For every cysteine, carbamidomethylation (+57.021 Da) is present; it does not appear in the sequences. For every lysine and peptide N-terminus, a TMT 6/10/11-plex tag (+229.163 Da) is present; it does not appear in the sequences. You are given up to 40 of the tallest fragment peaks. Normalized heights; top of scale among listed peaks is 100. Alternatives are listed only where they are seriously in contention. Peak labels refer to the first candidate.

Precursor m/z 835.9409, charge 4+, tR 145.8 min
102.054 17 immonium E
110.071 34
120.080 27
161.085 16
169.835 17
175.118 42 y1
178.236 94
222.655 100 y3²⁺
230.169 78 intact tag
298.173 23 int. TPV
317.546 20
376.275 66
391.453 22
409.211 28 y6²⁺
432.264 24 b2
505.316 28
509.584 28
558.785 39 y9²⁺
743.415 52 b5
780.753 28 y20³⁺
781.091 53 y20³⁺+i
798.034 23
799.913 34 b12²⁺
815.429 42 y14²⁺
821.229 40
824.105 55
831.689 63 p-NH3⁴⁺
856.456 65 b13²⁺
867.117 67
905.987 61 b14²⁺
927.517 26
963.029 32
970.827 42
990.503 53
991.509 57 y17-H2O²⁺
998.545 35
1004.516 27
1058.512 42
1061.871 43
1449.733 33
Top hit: TTPVDEEALREQLVLATEGLEEEDRLR
Match confidence: fairly confident
Alternatives: none close
Mods: only the fixed ones | Chemical formula: C139[13C]4H239N38[15N]O52 | Backbone bonds with an ion: 10 of 26 | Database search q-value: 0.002 | Protein match: Angiotensinogen (AGT, A0ABI7XUA2) | Species: Felis catus | Residues the ladder does not order: T1-T2, P3-D5, A8-Q12, L15-E18, G19-E21, E22-D24, R25-L26

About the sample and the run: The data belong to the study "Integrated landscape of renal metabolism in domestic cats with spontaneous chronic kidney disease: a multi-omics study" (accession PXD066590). Species sampled: Felis catus. Conditions of this sample: material: kidney cortex. The peptides result from digestion with trypsin. Instrument of acquisition: Orbitrap Fusion Lumos.